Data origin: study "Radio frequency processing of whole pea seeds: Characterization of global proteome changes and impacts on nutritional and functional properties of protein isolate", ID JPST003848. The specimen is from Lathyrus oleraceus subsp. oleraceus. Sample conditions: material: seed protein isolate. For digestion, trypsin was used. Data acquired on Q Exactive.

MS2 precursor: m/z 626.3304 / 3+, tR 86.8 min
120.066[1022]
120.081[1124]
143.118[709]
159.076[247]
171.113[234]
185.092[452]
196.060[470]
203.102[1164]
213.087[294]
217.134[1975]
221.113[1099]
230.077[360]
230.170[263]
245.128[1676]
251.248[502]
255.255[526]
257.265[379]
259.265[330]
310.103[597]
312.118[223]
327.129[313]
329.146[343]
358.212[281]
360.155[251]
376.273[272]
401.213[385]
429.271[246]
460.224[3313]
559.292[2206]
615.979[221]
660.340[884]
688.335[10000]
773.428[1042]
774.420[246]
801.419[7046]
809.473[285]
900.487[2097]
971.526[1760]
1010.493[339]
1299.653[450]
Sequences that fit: {"(+229.16)-DDVELVAVNDPFITT": "99%"}
Modified residues: a TMT 6/10/11-plex tag on the N-terminus | Elemental formula: C81[13C]4H134N17[15N]O29 | Calculated monoisotopic mass: 1875.9669 Da | Error: +1.3 ppm | Bonds covered: 9 of 14 | Neutral mass: 1875.969 Da | Peptide ends: one end was not made by the enzyme
Peak labels: 120.066 -> y1, 221.113 -> y2, 460.224 -> b2, 559.292 -> b3, 688.335 -> b4, 801.419 -> b5, 900.487 -> b6, 971.526 -> b7, 1299.653 -> b10, 203.102 -> y2-H2O, 660.340 -> a4, 773.428 -> a5, 143.118 -> internal VA-CO, 171.113 -> internal VA, 185.092 -> internal DP-CO, 213.087 -> internal DP, 217.134 -> internal PF-CO, 230.077 -> internal ND, 245.128 -> internal PF, 327.129 -> internal NDP, 329.146 -> internal VND, 358.212 -> internal PFI, 360.155 -> internal DPF, 120.081 -> immonium F, 230.170 -> whole tag